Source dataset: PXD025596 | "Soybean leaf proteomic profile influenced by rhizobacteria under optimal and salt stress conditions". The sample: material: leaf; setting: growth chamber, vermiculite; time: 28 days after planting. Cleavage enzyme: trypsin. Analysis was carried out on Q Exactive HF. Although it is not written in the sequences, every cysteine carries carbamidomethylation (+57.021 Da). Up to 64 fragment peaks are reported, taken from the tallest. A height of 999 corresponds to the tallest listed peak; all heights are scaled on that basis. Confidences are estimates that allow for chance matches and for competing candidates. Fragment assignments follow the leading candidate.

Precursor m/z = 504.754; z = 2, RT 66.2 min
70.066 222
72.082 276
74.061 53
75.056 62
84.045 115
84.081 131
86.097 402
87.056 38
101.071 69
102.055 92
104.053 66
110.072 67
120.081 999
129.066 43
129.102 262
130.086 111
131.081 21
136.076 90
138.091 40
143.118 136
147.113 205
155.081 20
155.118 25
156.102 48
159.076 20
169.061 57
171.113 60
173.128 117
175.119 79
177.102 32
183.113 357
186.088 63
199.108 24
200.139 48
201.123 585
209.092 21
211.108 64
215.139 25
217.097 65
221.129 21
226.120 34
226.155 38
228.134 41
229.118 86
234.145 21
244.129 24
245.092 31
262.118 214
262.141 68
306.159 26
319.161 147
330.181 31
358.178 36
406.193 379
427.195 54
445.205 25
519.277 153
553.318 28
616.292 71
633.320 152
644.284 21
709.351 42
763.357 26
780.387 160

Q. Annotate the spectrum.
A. 147.113 [y1], 262.141 [y2], 319.161 [y3], 406.193 [y4], 519.277 [y5], 633.320 [y6], 780.387 [y7], 229.118 [b2], 129.102 [y1-H2O], 130.086 [y1-NH3], 244.129 [y2-H2O], 616.292 [y6-NH3], 763.357 [y7-NH3], 211.108 [b2-H2O], 358.178 [b3-H2O], 102.055 [a1], 201.123 [a2], 200.139 [int. NI-CO], 228.134 [int. NI], 262.118 [int. FN], 72.082 [immonium V], 84.045 [immonium E-H2O], 84.081 [immonium K-NH3], 86.097 [immonium L/I], 87.056 [immonium N], 120.081 [immonium F]

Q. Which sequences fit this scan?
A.
* EVFNISGDK 99%

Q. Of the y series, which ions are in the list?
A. y1, y2, y3, y4, y5, y6 and y7.

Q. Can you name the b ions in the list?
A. b2.

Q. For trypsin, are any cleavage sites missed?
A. No missed sites.

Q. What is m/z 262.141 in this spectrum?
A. m/z 262.141 is due to y2, that is, the last 2 residues (DK), charge 1+.